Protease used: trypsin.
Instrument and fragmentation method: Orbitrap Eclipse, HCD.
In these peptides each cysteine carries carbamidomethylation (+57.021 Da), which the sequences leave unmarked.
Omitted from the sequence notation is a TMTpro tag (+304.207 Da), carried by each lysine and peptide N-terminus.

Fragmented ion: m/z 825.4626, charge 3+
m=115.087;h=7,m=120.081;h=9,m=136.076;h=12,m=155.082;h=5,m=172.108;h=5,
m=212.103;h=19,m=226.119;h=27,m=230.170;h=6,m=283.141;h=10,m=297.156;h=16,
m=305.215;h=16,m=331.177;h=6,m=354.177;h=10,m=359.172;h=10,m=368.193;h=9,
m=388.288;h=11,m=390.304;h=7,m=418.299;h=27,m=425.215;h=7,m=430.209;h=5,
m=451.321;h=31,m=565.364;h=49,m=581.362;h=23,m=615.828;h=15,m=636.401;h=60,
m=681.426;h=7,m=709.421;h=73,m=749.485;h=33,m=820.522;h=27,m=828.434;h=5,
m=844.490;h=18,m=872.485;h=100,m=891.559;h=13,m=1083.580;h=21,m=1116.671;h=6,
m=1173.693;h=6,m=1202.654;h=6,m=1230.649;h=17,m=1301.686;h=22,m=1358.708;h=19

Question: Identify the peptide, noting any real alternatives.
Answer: LYQYPNFAGPQAALANK, probability 0.99

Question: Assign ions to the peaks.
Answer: 872.485 -> b4, 709.421 -> b3, 636.401 -> y3, 565.364 -> y2, 749.485 -> y4, 451.321 -> y1, 226.119 -> PQ internal, 418.299 -> b1, 820.522 -> y5, 581.362 -> b2, 1301.686 -> b8, 1083.580 -> b6, 1358.708 -> b9, 212.103 -> PN internal, 844.490 -> a4, 1230.649 -> b7, 297.156 -> PQA internal, 305.215 -> cleaved tag, 891.559 -> y6, 136.076 -> immonium Y, 354.177 -> AGPQ internal, 359.172 -> PNF internal, 283.141 -> GPQ internal, 368.193 -> PQAA internal, 120.081 -> immonium F, 390.304 -> a1, 681.426 -> a3, 1173.693 -> y9, 1202.654 -> a7, 1116.671 -> y8, 430.209 -> PNFA internal, 155.082 -> GP internal

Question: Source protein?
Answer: Eukaryotic translation initiation factor 2A (Eif2a, Q8BJW6), residues 200 to 216.

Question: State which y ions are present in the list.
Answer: y1, y2, y3, y4, y5, y6, y8 and y9.